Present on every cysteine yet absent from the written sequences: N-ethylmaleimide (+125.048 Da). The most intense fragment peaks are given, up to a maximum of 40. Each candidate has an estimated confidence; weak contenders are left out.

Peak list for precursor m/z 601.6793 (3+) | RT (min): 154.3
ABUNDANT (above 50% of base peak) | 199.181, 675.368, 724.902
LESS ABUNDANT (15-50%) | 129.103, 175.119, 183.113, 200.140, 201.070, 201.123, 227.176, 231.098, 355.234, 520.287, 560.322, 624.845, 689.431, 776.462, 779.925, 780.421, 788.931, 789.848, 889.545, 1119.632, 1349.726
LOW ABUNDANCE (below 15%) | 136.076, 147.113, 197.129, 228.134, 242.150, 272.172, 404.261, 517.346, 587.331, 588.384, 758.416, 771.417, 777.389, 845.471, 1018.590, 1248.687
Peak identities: 175.12 y1+; 183.11 VT-H2O internal; 199.18 a2+; 200.14 QV-CO internal; 201.12 VT internal; 227.18 b2+; 228.13 QV internal; 231.10 TE internal; 242.15 LQ internal; 355.23 b3+; 404.26 y3+; 517.35 y4+; 560.32 y10++; 588.38 y5+; 624.85 y11++; 675.37 y12++; 689.43 y6+; 724.90 y13++; 776.46 y7+; 779.93 y14-H2O++; 780.42 y14-NH3++; 788.93 y14++; 845.47 y15++; 889.55 y8+; 1018.59 y9+; 1119.63 y10+; 1248.69 y11+; 1349.73 y12+
Possible sequences:
1. LLQVTETELSTALTKR (99%)
Modified residues: none
Precursor error: +0.6 ppm
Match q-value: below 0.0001
From protein: Unconventional myosin ID (Myo31DF, Q23978)
Position in protein: 299-314
Order taken from the database: T14-K15

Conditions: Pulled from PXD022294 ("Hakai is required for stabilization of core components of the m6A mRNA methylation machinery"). Sampled organism(s): Drosophila melanogaster. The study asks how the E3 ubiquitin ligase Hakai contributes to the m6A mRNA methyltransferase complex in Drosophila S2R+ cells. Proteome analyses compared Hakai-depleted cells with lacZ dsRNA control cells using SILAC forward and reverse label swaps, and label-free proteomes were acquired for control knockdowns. Experimental condition: strain: S2R+; material: cells; genotype: control knockdown (lacZ dsRNA). Proteins were subjected to digestion with trypsin. The mass spectrometer used was Q Exactive Plus, with HCD as the fragmentation method.